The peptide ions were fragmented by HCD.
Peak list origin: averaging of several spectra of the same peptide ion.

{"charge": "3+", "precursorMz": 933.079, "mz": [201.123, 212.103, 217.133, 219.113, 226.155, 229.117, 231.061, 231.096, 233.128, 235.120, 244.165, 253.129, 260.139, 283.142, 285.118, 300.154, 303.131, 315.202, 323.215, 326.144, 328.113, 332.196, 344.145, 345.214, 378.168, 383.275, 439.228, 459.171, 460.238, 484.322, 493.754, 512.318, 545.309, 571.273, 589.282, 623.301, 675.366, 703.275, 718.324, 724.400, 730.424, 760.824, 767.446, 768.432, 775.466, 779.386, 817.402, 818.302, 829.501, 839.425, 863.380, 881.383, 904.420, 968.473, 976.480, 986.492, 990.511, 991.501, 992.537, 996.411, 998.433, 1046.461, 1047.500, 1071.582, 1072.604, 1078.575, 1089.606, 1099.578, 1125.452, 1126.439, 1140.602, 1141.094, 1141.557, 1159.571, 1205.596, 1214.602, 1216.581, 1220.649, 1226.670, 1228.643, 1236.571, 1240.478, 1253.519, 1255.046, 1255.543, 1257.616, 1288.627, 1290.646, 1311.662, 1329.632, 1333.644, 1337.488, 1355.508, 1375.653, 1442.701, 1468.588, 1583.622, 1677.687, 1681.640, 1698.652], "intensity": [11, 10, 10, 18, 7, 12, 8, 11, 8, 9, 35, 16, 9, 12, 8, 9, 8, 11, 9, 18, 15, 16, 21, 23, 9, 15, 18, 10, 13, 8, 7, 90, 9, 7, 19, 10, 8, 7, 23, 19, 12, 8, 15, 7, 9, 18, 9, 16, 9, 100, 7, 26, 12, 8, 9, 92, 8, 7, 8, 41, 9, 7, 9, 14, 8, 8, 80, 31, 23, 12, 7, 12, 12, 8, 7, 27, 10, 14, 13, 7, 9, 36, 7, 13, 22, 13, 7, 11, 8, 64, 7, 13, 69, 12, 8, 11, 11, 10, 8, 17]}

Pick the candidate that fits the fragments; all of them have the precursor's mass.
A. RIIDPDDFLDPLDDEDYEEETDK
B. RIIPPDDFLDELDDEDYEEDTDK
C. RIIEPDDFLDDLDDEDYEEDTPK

C
How many b and y ions does each candidate match? 1 for A, 2 for B and 23 for C.

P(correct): 99%
Peak identities: 839.425 = b7 | 986.492 = b8 | 512.318 = b4 | 1355.508 = y11 | 1329.632 = b11 | 996.411 = y8 | 1240.478 = y10 | 244.165 = y2 | 1099.578 = b9 | 1214.602 = b10 | 881.383 = y7 | 1125.452 = y9 | 345.214 = y3 | 718.324 = y6 | 344.145 = internal-LDD | 589.282 = y5 | 724.400 = b6 | 1698.652 = y14 | 383.275 = b3 | 328.113 = internal-PDD | 1071.582 = a9 | 460.238 = y4 | 1337.488 = y11-H2O | 1126.439 = y9 13C | 229.117 = internal-LD | 1468.588 = y12 | 201.123 = internal-LD-CO | 1583.622 = y13 | 459.171 = internal-DDLD | 484.322 = a4 | 231.061 = internal-DD | 1681.640 = y14-NH3 | 968.473 = b8-H2O | 1442.701 = b12 | 493.754 = b8²⁺ | 863.380 = y7-H2O | 226.155 = y2-H2O | 571.273 = y5-H2O